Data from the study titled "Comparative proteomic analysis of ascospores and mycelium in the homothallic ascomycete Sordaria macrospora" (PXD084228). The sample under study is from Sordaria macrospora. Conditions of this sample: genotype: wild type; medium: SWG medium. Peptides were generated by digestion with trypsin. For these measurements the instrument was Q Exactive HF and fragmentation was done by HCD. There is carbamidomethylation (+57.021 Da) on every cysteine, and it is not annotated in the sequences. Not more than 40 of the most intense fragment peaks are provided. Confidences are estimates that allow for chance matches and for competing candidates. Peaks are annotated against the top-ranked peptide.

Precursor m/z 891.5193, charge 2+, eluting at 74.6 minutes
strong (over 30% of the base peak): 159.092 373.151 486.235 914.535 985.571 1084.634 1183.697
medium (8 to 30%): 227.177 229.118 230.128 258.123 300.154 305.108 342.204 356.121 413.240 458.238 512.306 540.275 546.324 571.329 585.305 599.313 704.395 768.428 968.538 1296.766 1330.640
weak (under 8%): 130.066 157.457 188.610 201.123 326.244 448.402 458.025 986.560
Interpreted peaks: 546.324 -> y5, 704.395 -> y7, 914.535 -> y9, 985.571 -> y10, 1084.634 -> y11, 1183.697 -> y12, 1296.766 -> y13, 258.123 -> b2, 373.151 -> b3, 486.235 -> b4, 599.313 -> b5, 201.123 -> y2-NH3, 968.538 -> y10-NH3, 230.128 -> a2, 458.238 -> a4, 227.177 -> IL internal, 229.118 -> DI internal, 300.154 -> ADI internal, 326.244 -> ILV internal, 342.204 -> DIL internal, 413.240 -> ADIL internal, 159.092 -> imm. W
Ranking:
  WADILVVAPLSANTLAK - 0.99
Modified residues: none
Theoretical neutral mass: 1781.0087 Da
Error: +8.6 ppm
Share of listed intensity explained: 82%
Backbone bonds with an ion: 9 of 16
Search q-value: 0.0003
Source protein: Flavoprotein domain-containing protein (SMACR_07817, A0A8S8ZSH6)
Position in protein: 125-141
Taxon: Sordaria macrospora
Order not fixed by the main ion series: W1-A2, P9-L10, S11-A12, N13-K17